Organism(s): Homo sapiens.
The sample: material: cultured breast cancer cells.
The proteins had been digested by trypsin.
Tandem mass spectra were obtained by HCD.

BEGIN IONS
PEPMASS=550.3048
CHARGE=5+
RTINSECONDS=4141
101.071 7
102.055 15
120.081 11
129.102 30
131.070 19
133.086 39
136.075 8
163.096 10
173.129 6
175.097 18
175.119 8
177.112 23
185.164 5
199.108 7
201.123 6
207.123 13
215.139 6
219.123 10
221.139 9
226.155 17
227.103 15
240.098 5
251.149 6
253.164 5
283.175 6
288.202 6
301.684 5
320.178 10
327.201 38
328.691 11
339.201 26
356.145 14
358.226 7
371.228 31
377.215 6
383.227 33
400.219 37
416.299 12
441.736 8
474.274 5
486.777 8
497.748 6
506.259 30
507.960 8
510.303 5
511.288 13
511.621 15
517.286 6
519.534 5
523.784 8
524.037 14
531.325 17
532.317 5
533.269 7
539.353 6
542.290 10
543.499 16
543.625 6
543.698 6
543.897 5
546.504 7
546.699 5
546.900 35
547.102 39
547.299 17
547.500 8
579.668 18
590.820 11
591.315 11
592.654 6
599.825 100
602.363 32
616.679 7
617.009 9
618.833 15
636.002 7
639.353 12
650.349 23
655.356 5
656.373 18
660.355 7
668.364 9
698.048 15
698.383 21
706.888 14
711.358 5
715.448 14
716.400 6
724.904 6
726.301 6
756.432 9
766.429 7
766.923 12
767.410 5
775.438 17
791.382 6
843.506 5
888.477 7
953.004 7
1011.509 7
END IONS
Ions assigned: 101.071 [immonium Q] | 102.055 [immonium E] | 175.119 [y1] | 199.108 [internal TP] | 215.139 [internal LT] | 226.155 [internal PK] | 227.103 [internal EP] | 288.202 [y2] | 301.684 [y5++] | 320.178 [b5-NH3++] | 328.691 [b5++] | 356.145 [internal EEP] | 358.226 [y6++] | 377.215 [b6++] | 400.219 [y10+++] | 416.299 [y3] | 441.736 [b7++] | 486.777 [y8++] | 497.748 [b8-NH3++] | 506.259 [b8++] | 510.303 [b4-NH3] | 517.286 [b13+++] | 531.325 [y4] | 539.353 [internal PKVLT] | 542.290 [y9-H2O++] | 546.699 [precursor-H2O^5] | 546.900 [precursor-NH3^5] | 547.102 [precursor-NH3^5 iso1] | 547.299 [precursor-NH3^5 iso2] | 547.500 [precursor-NH3^5 iso3] | 579.668 [y15+++] | 590.820 [y10-H2O++] | 591.315 [y10-NH3++] | 592.654 [b15+++] | 599.825 [y10++] | 602.363 [y5] | 618.833 [b10++] | 639.353 [b5-NH3] | 650.349 [y11++] | 656.373 [b5] | 668.364 [b11++] | 698.048 [y18+++] | 698.383 [y12-NH3++] | 706.888 [y12++] | 715.448 [y6] | 716.400 [b12-NH3++] | 724.904 [b12++] | 756.432 [y13++] | 766.429 [b13-H2O++] | 766.923 [b13-NH3++] | 775.438 [b13++] | 843.506 [y7] | 888.477 [b15++] | 953.004 [b16++] | 1011.509 [b8]
Proposed sequence: KRLEEPEEPKVLTPEEQLADKLR - very strong, 99%
Modifications: none | Chemical formula: C120H203N33O40 | Theoretical neutral mass: 2746.4865 Da | Precursor error: +0.4 ppm | Share of listed intensity explained: 59% | Species: Homo sapiens | Neutral mass: 2746.488 Da